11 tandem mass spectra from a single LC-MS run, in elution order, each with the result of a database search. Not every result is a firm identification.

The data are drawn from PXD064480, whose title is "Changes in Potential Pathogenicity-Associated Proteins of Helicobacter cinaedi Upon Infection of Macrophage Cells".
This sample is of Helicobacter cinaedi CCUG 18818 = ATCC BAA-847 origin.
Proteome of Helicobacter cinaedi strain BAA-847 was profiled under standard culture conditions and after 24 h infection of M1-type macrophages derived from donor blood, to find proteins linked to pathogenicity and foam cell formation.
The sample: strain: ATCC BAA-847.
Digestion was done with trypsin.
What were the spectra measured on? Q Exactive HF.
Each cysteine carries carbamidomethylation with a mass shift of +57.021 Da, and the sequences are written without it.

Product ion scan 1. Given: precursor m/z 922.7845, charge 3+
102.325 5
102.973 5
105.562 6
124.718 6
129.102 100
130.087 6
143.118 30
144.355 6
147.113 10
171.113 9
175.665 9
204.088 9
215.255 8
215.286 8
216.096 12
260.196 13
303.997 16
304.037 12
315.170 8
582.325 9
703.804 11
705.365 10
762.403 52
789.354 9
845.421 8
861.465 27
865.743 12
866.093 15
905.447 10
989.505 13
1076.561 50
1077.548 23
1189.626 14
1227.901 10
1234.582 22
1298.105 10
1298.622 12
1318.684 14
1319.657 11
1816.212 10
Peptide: AVKEDDESTTNKEEISQVGETSQIK isolated at M+1 (90%)
Modifications: none
Molecular formula: C113H189N31O49
Source protein: Sec-independent protein translocase protein TatA (tatA, A0AAI8MPI1)
Measured neutral mass: 2765.332 Da (M+1 peak)
Residues the ladder does not order: A1-V2, K3-T10, N11-E13, S16-Q17, E20-Q23
Peaks accounted for: 129.102 is y1-H2O; 130.087 is y1-NH3; 143.118 is a2; 147.113 is y1; 171.113 is b2; 216.096 is int. TN; 260.196 is y2; 705.365 is y6; 762.403 is y7; 845.421 is y15++; 861.465 is y8; 865.743 is y23+++; 1076.561 is y10; 1189.626 is y11; 1298.105 is y23++; 1318.684 is y12

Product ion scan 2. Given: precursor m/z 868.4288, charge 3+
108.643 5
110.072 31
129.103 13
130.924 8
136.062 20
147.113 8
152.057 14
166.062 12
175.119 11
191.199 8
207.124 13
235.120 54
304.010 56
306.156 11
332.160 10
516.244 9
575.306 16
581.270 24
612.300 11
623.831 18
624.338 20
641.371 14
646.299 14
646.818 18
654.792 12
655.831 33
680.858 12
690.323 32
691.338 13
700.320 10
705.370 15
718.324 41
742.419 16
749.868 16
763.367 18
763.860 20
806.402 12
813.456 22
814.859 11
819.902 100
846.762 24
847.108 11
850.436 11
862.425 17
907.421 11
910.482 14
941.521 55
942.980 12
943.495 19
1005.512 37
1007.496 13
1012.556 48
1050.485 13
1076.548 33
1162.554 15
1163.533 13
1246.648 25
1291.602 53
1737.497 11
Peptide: IESHNHPSFIEPHAGAATGVGGIM(+15.99)R isolated at M+2 (90%)
Modifications: oxidation on M24
Molecular formula: C112H173N35O35S
Source protein: Phosphoribosylformylglycinamidine synthase subunit PurL (purL, A0ABN0BDH4)
Measured neutral mass: 2602.265 Da (M+2 peak)
Residues the ladder does not order: I1-N5, P7-S8, F9-I10, P12-H13, G15-T18, G19-M24
Peaks accounted for: 110.072 is imm. H; 175.119 is y1; 306.156 is int. PHA; 332.160 is int. PSF; 516.244 is b9-H2O++; 581.270 is b5; 623.831 is y14-CH4SO++; 624.338 is y14-CH4SO++ isotope; 641.371 is y7-CH4SO; 646.299 is b11++; 646.818 is y14-H2O++; 655.831 is y14++; 700.320 is b6-H2O; 705.370 is y7; 718.324 is b6; 742.419 is y8-CH4SO; 763.367 is b13++; 813.456 is y9-CH4SO; 850.436 is y17++; 1005.512 is y11; 1012.556 is y12-CH4SO; 1076.548 is y12; 1162.554 is b10; 1291.602 is b11

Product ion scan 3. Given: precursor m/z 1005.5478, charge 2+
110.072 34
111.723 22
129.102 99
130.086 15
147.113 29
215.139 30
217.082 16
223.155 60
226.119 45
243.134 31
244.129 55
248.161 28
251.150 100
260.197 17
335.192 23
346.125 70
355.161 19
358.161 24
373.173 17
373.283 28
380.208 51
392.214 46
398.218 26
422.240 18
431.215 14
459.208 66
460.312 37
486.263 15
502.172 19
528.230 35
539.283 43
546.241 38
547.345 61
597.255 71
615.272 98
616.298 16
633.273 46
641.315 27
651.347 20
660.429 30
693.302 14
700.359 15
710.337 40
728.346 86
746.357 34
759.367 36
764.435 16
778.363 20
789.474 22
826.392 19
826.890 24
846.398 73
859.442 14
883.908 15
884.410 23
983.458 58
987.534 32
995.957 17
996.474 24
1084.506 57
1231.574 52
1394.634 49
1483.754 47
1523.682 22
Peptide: HLFKPENEHIITQFQK isolated at M+1 (80%)
Measured neutral mass: 2009.081 Da (M+1 peak)
Peaks accounted for: 110.072 is imm. H; 129.102 is y1-H2O; 130.086 is y1-NH3; 147.113 is y1; 223.155 is a2; 251.150 is b2; 380.208 is b3-H2O; 398.218 is b3; 422.240 is y3; 651.347 is y5; 764.435 is y6; 859.442 is b14-NH3++; 1483.754 is y12

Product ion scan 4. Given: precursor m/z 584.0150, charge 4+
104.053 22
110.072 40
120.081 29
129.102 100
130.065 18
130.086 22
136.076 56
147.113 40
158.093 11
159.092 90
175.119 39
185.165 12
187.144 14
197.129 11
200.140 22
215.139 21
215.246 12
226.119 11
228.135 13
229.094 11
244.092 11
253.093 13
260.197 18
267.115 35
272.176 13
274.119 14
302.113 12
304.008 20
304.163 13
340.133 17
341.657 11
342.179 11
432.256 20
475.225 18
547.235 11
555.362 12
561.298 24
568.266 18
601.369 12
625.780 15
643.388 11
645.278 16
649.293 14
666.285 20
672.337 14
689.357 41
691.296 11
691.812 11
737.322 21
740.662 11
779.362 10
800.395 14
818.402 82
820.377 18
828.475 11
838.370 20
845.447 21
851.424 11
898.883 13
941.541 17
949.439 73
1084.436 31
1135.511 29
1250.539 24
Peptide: IGEVHDGAATMDWMEQEKER isolated at M+1 (99%)
Modifications: none
Molecular formula: C97H150N28O35S2
Source protein: Elongation factor G (fusA, A0AAI8MNR2)
Measured neutral mass: 2332.031 Da (M+1 peak)
Residues the ladder does not order: I1-V4, D6-A8, A9-T10
Peaks accounted for: 104.053 is imm. M; 110.072 is imm. H; 158.093 is y1-NH3; 159.092 is imm. W; 175.119 is y1; 244.092 is int. DGA; 253.093 is int. HD; 274.119 is int. DW-CO; 302.113 is int. DW; 304.163 is y2; 432.256 is y3; 475.225 is y7++; 561.298 is y4; 568.266 is y8++; 625.780 is y9++; 645.278 is y16+++; 672.337 is y5-NH3; 689.357 is y5; 691.296 is y10++; 779.362 is b8; 800.395 is y6-H2O; 818.402 is y6; 898.883 is y15++; 949.439 is y7; 1135.511 is y8; 1250.539 is y9

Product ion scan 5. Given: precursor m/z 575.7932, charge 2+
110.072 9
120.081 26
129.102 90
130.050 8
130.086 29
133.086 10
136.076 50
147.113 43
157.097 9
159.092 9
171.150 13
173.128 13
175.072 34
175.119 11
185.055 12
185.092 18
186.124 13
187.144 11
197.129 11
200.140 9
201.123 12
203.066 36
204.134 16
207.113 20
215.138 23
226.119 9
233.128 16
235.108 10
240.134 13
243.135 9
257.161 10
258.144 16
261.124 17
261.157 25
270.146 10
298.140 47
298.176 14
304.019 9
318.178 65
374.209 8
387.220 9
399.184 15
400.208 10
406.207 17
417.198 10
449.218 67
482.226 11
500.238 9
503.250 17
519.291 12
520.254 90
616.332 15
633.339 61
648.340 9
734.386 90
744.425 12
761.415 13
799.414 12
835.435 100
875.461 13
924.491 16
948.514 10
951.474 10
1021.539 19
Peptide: N(+0.98)SLTTLAMGGGK (98%)
Modifications: deamidation on N1
Molecular formula: C47H83N13O18S
Source protein: Glutamate dehydrogenase (gdhA, A0AAI8MPV1)
Measured neutral mass: 1149.572 Da
Residues the ladder does not order: N1-S2
Peaks accounted for: 129.102 is y1-H2O; 130.086 is y1-NH3; 147.113 is y1; 173.128 is int. SL-CO; 175.072 is a2; 185.055 is b2-H2O; 186.124 is y2-H2O; 187.144 is int. LT-CO; 197.129 is int. LT-H2O; 201.123 is int. SL; 203.066 is b2; 204.134 is y2; 215.138 is int. LT; 261.157 is y3; 298.140 is b3-H2O; 318.178 is y4; 399.184 is b4-H2O; 417.198 is b4; 449.218 is y5; 500.238 is b5-H2O; 520.254 is y6; 633.339 is y7; 734.386 is y8; 835.435 is y9; 948.514 is y10

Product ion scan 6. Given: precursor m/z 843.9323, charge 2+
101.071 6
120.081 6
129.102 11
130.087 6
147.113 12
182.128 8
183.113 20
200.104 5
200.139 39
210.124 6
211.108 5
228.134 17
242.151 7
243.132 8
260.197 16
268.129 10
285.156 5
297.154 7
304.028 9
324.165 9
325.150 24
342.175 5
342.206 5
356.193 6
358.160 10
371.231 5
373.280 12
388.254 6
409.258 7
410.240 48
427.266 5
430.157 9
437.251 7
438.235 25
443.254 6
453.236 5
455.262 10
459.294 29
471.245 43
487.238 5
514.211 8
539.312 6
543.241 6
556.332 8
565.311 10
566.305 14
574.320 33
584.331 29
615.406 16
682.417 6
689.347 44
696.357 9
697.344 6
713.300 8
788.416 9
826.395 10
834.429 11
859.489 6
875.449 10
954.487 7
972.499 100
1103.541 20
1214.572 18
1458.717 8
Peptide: QVGGIQMPSVN(+0.98)DAQIK isolated at M+1 (90%)
Modifications: deamidation on N11
Molecular formula: C71H120N20O25S
Measured neutral mass: 1685.850 Da (M+1 peak)
Residues the ladder does not order: Q1-V2
Peaks accounted for: 101.071 is a1; 129.102 is y1-H2O; 130.087 is y1-NH3; 147.113 is y1; 200.104 is int. AQ; 200.139 is a2; 210.124 is b2-H2O; 211.108 is b2-NH3; 228.134 is b2; 242.151 is int. IQ; 260.197 is y2; 268.129 is b3-NH3; 285.156 is b3; 324.165 is b4-H2O; 325.150 is b4-NH3; 342.175 is b4; 356.193 is int. GGIQ; 371.231 is y3-NH3; 388.254 is y3; 427.266 is a5; 430.157 is int. N(+0.98)DAQ; 437.251 is b5-H2O; 455.262 is b5; 459.294 is y4; 514.211 is int. PSVN(+0.98)D; 565.311 is b6-H2O; 574.320 is y5; 689.347 is y6; 696.357 is b7-H2O; 788.416 is y7; 834.429 is prec-H2O++; 875.449 is y8; 954.487 is y9-H2O; 972.499 is y9; 1103.541 is y10; 1214.572 is y11-NH3; 1458.717 is y14

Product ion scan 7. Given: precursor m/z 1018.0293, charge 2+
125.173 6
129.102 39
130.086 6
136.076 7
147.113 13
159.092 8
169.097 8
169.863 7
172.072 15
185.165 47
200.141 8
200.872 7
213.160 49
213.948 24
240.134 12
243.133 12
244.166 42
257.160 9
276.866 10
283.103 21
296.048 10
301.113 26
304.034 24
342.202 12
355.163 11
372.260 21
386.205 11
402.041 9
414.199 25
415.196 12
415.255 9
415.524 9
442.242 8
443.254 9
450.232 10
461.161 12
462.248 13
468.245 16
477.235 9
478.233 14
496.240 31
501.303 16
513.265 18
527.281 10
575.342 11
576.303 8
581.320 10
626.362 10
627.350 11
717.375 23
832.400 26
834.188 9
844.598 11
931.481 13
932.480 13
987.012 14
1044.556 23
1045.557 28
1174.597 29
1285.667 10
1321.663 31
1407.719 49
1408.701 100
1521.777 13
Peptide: VLEGNISFELVDTDEKPK isolated at M+2 (99%)
Modifications: none
Molecular formula: C90H145N21O32
Source protein: Protein translocase subunit SecD (secD, A0AAI8QGP3)
Measured neutral mass: 2034.044 Da (M+2 peak)
Residues the ladder does not order: V1-L2, G4-N5, I6-E9, T13-D14
Peaks accounted for: 129.102 is y1-H2O; 130.086 is y1-NH3; 147.113 is y1; 185.165 is a2; 213.160 is b2; 244.166 is y2; 283.103 is int. EGN-H2O; 301.113 is int. EGN; 342.202 is b3; 372.260 is y3; 414.199 is int. LEGN; 477.235 is int. ISFE; 496.240 is b5-NH3; 501.303 is y4; 513.265 is b5; 717.375 is y6; 832.400 is y7; 931.481 is y8; 932.480 is y8 isotope; 1044.556 is y9; 1045.557 is y9 isotope

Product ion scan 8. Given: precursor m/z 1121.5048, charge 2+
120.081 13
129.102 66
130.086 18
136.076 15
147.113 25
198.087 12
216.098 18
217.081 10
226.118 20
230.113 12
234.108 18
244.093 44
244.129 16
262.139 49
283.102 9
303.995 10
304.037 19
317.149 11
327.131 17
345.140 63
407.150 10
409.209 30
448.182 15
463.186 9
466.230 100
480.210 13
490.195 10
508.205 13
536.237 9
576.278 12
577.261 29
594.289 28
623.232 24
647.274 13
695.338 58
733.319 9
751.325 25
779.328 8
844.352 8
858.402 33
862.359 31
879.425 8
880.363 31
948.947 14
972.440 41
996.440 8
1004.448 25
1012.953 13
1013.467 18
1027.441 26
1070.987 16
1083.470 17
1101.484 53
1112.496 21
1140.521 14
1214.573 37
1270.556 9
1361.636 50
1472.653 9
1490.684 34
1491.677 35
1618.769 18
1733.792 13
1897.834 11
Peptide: TNQ(+0.98)YDKEFIENYTQGFDK isolated at M+1 (60%) or TN(+0.98)QYDKEFIENYTQGFDK isolated at M+1 (30%)
Source protein: Biotin sulfoxide reductase (bisC, A0AAI8MPH3)
Measured neutral mass: 2240.995 Da (M+1 peak)
Peaks accounted for, assuming the first: 120.081 is imm. F; 129.102 is y1-H2O; 130.086 is y1-NH3; 136.076 is imm. Y; 147.113 is y1; 198.087 is b2-H2O; 216.098 is b2; 230.113 is int. TQ; 244.093 is int. NQ(+0.98); 244.129 is y2-H2O; 262.139 is y2; 317.149 is a3; 327.131 is b3-H2O; 345.140 is b3; 409.209 is y3; 448.182 is int. QGFD; 466.230 is y4; 480.210 is a4; 490.195 is b4-H2O; 508.205 is b4; 536.237 is int. Q(+0.98)YDK; 576.278 is y5-H2O; 577.261 is y5-NH3; 594.289 is y5; 623.232 is b5; 695.338 is y6; 733.319 is b6-H2O; 751.325 is b6; 858.402 is y7; 862.359 is b7-H2O; 880.363 is b7; 948.947 is y15++; 972.440 is y8; 1004.448 is y16-H2O++; 1013.467 is y16++; 1027.441 is b8; 1083.470 is y9-H2O; 1101.484 is y9; 1112.496 is prec-NH3++; 1140.521 is b9; 1214.573 is y10; 1361.636 is y11; 1472.653 is y12-H2O; 1490.684 is y12; 1491.677 is y12 isotope; 1618.769 is y13; 1733.792 is y14

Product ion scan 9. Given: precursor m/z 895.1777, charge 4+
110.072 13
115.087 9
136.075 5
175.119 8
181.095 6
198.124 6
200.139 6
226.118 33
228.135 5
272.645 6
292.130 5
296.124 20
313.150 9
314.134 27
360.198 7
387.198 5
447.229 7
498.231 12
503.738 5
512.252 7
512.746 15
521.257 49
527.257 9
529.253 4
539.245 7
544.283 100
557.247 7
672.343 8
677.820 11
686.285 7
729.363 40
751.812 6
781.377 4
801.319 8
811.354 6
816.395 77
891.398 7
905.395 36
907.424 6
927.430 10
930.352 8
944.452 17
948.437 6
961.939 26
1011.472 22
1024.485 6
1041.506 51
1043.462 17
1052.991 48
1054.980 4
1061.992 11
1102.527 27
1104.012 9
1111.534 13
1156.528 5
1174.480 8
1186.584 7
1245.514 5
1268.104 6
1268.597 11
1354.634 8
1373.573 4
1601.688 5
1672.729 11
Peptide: YQAGHEDEIMAQEVAHIVTVPTDPQSGQPSGQR isolated at M+2 (99%)
Modifications: none
Molecular formula: C151H235N45O54S
Source protein: Secreted protein (hcp, A0AAI8MNA1)
Measured neutral mass: 3576.682 Da (M+2 peak)
Residues the ladder does not order: Y1-Q2, A3-H5, I9-M10, P21-T22, G31-Q32
Peaks accounted for: 110.072 is imm. H; 136.075 is imm. Y; 175.119 is y1; 198.124 is int. PQ-CO; 226.118 is int. PQ; 272.645 is y5++; 292.130 is b2; 296.124 is int. PTD-H2O; 313.150 is int. PQS; 314.134 is int. PTD; 360.198 is y3; 447.229 is y4; 498.231 is int. PQSGQ; 512.252 is y10-H2O++; 512.746 is y10-NH3++; 521.257 is y10++; 527.257 is y5-NH3; 529.253 is a5; 539.245 is int. PTDPQ; 544.283 is y5; 557.247 is b5; 672.343 is y6; 677.820 is y13++; 686.285 is b6; 729.363 is y7; 751.812 is b13++; 801.319 is b7; 816.395 is y8; 905.395 is b16++; 927.430 is y9-NH3; 930.352 is b8; 944.452 is y9; 961.939 is b17++; 1011.472 is b18++; 1024.485 is y10-NH3; 1041.506 is y10; 1052.991 is b19-H2O++; 1061.992 is b19++; 1102.527 is b20-H2O++; 1111.534 is b20++; 1156.528 is y11; 1174.480 is b10; 1245.514 is b11; 1268.104 is b23++; 1268.597 is b23++ isotope; 1354.634 is y13; 1373.573 is b12; 1601.688 is b14; 1672.729 is b15

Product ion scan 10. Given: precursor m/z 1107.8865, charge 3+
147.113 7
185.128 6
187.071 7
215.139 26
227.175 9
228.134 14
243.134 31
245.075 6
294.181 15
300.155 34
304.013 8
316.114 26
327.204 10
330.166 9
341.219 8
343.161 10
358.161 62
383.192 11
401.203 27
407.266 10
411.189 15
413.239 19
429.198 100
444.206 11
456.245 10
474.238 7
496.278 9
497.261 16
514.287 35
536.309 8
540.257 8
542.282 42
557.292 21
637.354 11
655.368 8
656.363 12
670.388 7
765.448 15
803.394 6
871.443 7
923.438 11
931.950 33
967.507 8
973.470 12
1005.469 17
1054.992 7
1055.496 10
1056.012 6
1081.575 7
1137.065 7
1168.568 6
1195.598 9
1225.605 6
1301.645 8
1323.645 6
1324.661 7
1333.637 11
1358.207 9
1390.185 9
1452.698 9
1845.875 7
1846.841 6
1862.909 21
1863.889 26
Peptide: LEDAIITDINLVM(+15.99)PNAQEQNNSDKTELFK isolated at M+2 (50%) or LEDAIITDIN(+0.98)LVM(+15.99)PNAQEQNNSDKTELFK isolated at M+1 (50%)
Source protein: Secreted protein (hcp, A0AAI8MNA1)
Measured neutral mass: 3320.638 Da (M+2 peak)
Peaks accounted for, assuming the first: 147.113 is y1; 185.128 is int. AI; 187.071 is int. DA; 215.139 is a2; 227.175 is int. II; 228.134 is int. IN; 243.134 is b2; 245.075 is int. ED; 294.181 is y2; 300.155 is int. DAI; 316.114 is int. EDA; 327.204 is int. NLV; 330.166 is a3; 341.219 is int. INL; 343.161 is int. DIN; 358.161 is b3; 401.203 is a4; 407.266 is y3; 411.189 is b4-H2O; 413.239 is int. DAII; 429.198 is b4; 444.206 is int. TDIN; 456.245 is int. DINL; 474.238 is int. NLVM(+15.99); 514.287 is a5; 536.309 is y4; 542.282 is b5; 637.354 is y5; 655.368 is b6; 765.448 is y6; 871.443 is b8; 923.438 is y16-NH3++; 931.950 is y16++; 967.507 is y8; 973.470 is y17-CH4SO++; 1005.469 is y17++; 1054.992 is y18++; 1055.496 is y18++ isotope; 1168.568 is y20++; 1195.598 is y10; 1323.645 is y11; 1333.637 is b24-NH3++; 1452.698 is y12; 1845.875 is y16-NH3; 1862.909 is y16

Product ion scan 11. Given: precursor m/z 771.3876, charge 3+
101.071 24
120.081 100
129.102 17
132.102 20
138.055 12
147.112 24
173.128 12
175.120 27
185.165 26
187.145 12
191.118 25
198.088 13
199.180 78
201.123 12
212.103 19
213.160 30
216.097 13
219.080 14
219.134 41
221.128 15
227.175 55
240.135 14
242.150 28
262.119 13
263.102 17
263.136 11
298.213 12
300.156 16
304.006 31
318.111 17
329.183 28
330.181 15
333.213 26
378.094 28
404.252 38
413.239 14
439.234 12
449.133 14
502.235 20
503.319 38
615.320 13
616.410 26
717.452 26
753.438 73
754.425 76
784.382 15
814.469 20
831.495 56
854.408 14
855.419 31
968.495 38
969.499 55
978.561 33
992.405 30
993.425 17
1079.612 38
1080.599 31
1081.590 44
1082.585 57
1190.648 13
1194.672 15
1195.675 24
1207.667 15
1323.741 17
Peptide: ILADMAM(+15.99)N(+0.98)DIQTFNTIVASVK (90%)
Modifications: oxidation on M7 and deamidation on N8
Molecular formula: C100H166N24O34S2
Source protein: Large ribosomal subunit protein bL20 (rplT, A0AAI8MNN0)
Measured neutral mass: 2311.141 Da
Residues the ladder does not order: M5-A6, M7-D9, S19-V20
Peaks accounted for: 101.071 is imm. Q; 120.081 is imm. F; 129.102 is y1-H2O; 147.112 is y1; 199.180 is a2; 227.175 is b2; 298.213 is b3; 300.156 is int. LAD; 318.111 is int. ADM; 329.183 is int. NTI; 333.213 is y3; 378.094 is int. M(+15.99)N(+0.98)D; 404.252 is y4; 413.239 is b4; 449.133 is int. AM(+15.99)N(+0.98)D; 503.319 is y5; 615.320 is b6; 616.410 is y6; 717.452 is y7; 814.469 is y8-NH3; 831.495 is y8; 978.561 is y9; 992.405 is b9; 1079.612 is y10; 1190.648 is y11-NH3; 1207.667 is y11